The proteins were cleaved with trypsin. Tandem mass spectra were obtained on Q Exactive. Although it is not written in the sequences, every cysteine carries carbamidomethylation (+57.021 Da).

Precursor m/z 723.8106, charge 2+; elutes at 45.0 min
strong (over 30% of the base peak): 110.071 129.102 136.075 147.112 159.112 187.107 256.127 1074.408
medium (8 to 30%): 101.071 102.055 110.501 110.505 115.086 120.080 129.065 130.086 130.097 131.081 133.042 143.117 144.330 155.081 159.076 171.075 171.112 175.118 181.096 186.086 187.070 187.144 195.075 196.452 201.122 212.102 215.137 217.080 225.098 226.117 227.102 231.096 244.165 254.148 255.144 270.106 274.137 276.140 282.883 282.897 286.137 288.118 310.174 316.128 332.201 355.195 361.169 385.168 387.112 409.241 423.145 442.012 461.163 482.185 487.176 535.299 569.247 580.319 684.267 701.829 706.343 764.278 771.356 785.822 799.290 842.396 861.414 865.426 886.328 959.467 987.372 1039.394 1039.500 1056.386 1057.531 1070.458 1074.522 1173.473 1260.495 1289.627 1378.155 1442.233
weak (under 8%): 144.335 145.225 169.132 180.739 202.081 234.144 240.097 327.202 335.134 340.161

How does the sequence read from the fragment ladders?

From precursor m/z 723.8106 and charge 2+, the neutral mass comes to 1445.607 Da.

y series | from C-terminus | start H2O + H+ (19.018):
y1 175.118: +156.100 = R
y(n) 569.247: +394.129 = a gap, not read here
y(n) 684.267: +115.020 = D
y(n) 799.290: +115.023 = D
y(n) 886.328: +87.038 = S
y(n) 987.372: +101.044 = T
y(n) 1074.408: +87.036 = S
y(n) 1173.473: +99.065 = V
y(n) 1260.495: +87.022 = S
What is left from the last y ion to MH+: 186.12 = possibly S + V (order not shown)

Series: b; read from: N-terminus; start: a proton (1.007):
b2 187.107: +186.100 = possibly S + V (order not shown)
b3 274.137: +87.030 = S

Result: [186.100]SVSTSDD[394.129]R, incomplete where a mass is shown.

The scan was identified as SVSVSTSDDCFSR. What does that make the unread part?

186.100 = SV (calculated 186.100)
394.129 = C(cam)FS (calculated 394.131)
The whole peptide comes to 1445.609 Da, against 1445.607 measured.

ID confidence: 0.99
Labelled peaks: 175.118 [y1]; 569.247 [y4]; 684.267 [y5]; 799.290 [y6]; 886.328 [y7]; 987.372 [y8]; 1074.408 [y9]; 1173.473 [y10]; 1260.495 [y11]; 187.107 [b2]; 274.137 [b3]; 1056.386 [y9-H2O]; 256.127 [b3-H2O]; 355.195 [b4-H2O]; 159.112 [a2]; 120.080 [imm(F)]; 133.042 [imm(C(cam))]